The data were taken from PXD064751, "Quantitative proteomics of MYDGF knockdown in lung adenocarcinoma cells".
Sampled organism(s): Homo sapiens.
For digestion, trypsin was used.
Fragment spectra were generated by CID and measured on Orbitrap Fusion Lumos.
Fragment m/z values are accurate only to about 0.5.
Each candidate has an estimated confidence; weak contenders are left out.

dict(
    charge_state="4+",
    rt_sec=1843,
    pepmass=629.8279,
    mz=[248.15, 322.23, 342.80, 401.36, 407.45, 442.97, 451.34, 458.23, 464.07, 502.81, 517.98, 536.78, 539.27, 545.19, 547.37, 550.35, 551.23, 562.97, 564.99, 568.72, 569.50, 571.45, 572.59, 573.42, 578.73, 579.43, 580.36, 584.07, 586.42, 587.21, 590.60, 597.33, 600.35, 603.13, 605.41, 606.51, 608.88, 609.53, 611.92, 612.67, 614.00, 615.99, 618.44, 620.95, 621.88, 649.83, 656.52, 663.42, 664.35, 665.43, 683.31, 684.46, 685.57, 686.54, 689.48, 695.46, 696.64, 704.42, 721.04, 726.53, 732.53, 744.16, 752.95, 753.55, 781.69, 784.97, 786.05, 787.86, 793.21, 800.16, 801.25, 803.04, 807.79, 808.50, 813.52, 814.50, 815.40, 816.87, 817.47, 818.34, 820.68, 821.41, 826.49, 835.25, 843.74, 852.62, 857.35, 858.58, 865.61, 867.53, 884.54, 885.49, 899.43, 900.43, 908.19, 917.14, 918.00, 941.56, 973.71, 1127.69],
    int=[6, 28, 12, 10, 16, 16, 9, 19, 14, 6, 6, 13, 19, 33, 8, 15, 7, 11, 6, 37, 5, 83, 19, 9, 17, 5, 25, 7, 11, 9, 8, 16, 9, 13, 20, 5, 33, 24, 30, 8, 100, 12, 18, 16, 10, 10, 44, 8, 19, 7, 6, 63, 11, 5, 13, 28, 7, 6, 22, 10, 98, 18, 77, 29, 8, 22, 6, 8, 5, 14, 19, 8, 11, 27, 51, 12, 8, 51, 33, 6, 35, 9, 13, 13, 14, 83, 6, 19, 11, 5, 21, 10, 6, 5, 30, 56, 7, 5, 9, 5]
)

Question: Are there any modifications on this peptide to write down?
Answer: Yes, the peptide carries a TMT 6/10/11-plex tag on the N-terminus and oxidation on M9.

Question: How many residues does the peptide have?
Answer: It has 19 residues.

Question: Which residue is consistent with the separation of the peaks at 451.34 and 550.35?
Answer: Observed difference: 99.01. Matching residue: valine (V). Residue mass: 99.07.

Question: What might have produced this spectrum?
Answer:
- (tmt)-EVLLEAQDM(ox)AVRDHNVEFR | very high

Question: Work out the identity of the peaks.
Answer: 322.23 (y2), 451.34 (y3), 550.35 (y4), 664.35 (y5), 401.36 (y6(2+)), 586.42 (y9(2+)), 695.46 (y11(2+)), 752.95 (y12(2+)), 816.87 (y13(2+)), 545.19 (y13(3+)), 852.62 (y14(2+)), 568.72 (y14(3+)), 917.14 (y15(2+)), 973.71 (y16(2+)), 458.23 (b2), 571.45 (b3), 684.46 (b4), 813.52 (b5), 884.54 (b6), 1127.69 (b8), 858.58 (b13(2+)), 732.53 (b17(3+)), 899.43 (y7-17), 656.52 (b15(3+) or a4), 801.25 (b12(2+) or y6), 551.23 (y4+i), 572.59 (b3+i), 665.43 (y5+i), 685.57 (b4+i), 814.50 (b5+i), 885.49 (b6+i)

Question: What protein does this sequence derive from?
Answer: Large ribosomal subunit protein uL22m (MRPL22, Q9NWU5), residues 113 to 131.